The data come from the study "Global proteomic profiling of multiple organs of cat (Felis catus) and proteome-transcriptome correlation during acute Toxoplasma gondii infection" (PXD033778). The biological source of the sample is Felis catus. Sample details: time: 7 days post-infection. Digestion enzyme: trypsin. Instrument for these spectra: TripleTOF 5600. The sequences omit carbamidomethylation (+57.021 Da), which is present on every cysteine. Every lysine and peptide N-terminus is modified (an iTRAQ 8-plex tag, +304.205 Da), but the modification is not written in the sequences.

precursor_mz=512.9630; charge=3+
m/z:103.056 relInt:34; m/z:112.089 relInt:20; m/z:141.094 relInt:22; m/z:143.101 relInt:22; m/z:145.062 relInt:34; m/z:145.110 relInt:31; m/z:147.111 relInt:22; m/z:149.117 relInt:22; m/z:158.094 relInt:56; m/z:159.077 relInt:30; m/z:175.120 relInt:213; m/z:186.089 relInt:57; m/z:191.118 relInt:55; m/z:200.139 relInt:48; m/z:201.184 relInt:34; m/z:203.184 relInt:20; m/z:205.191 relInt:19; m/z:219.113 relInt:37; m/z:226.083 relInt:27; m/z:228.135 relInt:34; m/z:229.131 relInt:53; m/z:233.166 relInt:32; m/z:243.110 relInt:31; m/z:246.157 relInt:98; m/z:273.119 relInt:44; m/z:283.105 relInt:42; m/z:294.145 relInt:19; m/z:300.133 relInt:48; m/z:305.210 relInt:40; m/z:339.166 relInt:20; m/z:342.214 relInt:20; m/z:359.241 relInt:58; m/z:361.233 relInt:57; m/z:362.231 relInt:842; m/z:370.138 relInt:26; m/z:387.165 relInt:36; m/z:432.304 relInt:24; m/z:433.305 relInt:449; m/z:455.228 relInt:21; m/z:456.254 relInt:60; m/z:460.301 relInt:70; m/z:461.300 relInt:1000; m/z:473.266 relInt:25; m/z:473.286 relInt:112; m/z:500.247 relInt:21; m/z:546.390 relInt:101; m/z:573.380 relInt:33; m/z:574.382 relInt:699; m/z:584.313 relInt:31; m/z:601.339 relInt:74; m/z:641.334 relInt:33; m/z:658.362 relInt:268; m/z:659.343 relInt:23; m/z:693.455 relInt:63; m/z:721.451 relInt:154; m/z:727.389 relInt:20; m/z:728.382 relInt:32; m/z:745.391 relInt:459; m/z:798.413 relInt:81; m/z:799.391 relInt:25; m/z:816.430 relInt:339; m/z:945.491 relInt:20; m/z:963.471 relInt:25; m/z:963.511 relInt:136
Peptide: GVLFASGQNLAR (prob. 0.99)
Modifications: only the fixed ones
Chemical formula: C61[13C]7H113N20[15N]O19
Calculated monoisotopic mass: 1535.8727 Da
Precursor mass error: -3.6 ppm
Protein: Cytosol aminopeptidase (LAP3, A0ABI7ZES9)
Location: 207-218
Taxon: Felis catus
Measured neutral mass: 1535.867 Da
Stretches of unproven order: none
Peak annotations:
145.062  internal-SG
158.094  y1-NH3
159.077  internal-AS
175.120  y1
186.089  internal-GQ
191.118  internal-FA-CO
200.139  internal-NL-CO
219.113  internal-FA
228.135  internal-NL
229.131  y2-NH3
243.110  internal-QN
246.157  y2
273.119  internal-SGQ
305.210  tag ion
342.214  y3-NH3
359.241  y3
362.231  b1
433.305  a2
456.254  y4-NH3
461.300  b2
473.286  y4
546.390  a3
574.382  b3
584.313  y5-NH3
601.339  y5
641.334  y6-NH3
658.362  y6
693.455  a4
721.451  b4
727.389  y7-H2O
728.382  y7-NH3
745.391  y7
798.413  y8-H2O
799.391  y8-NH3
816.430  y8
945.491  y9-H2O
963.511  y9